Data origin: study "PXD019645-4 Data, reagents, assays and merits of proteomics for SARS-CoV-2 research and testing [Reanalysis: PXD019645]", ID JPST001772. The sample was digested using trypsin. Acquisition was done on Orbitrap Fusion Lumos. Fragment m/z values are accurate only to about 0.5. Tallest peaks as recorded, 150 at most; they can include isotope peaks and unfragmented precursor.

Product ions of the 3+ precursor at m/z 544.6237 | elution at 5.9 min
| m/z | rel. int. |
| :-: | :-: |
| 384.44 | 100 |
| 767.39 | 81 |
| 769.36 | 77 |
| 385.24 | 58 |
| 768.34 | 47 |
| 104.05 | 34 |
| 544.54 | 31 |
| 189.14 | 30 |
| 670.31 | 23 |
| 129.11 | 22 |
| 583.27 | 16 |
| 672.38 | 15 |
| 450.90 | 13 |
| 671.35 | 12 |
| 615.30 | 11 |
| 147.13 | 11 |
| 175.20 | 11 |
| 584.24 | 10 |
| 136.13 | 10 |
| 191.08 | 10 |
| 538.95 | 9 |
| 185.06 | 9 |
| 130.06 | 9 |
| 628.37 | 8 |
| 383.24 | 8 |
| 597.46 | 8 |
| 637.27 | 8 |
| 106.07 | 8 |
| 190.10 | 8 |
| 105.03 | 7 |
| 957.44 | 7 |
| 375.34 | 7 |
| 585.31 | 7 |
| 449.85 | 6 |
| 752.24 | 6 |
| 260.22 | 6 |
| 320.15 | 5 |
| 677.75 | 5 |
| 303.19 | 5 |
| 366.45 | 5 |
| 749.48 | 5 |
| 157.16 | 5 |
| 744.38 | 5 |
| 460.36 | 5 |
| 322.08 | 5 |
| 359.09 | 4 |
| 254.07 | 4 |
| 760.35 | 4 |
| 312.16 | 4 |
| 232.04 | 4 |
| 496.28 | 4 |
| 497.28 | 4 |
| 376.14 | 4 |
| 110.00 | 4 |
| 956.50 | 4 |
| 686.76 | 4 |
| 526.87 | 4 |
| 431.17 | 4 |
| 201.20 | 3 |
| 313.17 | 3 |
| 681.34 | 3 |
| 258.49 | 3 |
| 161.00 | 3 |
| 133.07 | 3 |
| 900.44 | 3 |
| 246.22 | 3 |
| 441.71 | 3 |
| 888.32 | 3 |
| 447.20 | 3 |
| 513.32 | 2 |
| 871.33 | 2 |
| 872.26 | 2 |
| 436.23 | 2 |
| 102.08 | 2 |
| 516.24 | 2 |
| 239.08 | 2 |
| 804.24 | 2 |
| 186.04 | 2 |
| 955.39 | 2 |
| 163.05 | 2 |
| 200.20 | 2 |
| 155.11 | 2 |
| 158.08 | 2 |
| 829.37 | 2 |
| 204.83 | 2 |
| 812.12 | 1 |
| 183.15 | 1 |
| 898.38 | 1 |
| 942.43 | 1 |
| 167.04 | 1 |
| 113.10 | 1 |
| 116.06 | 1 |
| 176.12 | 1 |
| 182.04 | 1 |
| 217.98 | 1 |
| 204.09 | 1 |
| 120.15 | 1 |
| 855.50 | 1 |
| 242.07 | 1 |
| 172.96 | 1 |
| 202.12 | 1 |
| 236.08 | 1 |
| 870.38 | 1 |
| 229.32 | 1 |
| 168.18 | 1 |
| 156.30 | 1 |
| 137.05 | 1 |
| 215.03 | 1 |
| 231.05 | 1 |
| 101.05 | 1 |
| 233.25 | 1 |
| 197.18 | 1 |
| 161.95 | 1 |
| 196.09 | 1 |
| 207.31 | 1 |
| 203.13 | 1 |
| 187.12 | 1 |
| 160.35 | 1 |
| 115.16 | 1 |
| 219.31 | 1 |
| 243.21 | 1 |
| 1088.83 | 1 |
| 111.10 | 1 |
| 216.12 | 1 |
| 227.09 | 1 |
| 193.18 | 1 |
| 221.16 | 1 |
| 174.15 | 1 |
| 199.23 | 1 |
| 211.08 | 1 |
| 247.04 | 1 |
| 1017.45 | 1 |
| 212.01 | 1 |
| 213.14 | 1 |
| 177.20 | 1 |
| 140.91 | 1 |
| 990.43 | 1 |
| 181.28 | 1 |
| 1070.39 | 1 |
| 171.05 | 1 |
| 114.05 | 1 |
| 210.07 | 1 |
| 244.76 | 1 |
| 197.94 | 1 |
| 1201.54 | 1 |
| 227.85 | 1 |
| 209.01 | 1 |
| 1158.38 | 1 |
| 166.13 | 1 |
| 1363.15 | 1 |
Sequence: KAAC(+57.02)IAEQYHTVLK
Certainty: 0.90
Formula: C72H118N20O21S; Theoretical neutral mass: 1630.8501 Da; Precursor error: -0.5 ppm; Explained intensity: 14%; Bond coverage: 10 of 13; Observed mass: 1630.849 Da
Identified fragments:
147.13: y(1) +K
260.22: y(2) +L
460.36: y(4) +TV
597.46: y(5) +H
760.35: y(6) +Y
681.34: y(11)²⁺
431.17: b(4)
615.30: b(6) +IA
744.38: b(7) +E
637.27: b(11)²⁺
686.76: b(12)²⁺ +V
129.11: y(1)-H2O
672.38: y(11)-H2O²⁺
628.37: b(11)-H2O²⁺
538.95: precursor-H2O³⁺
110.00: imm(H)
136.13: imm(Y)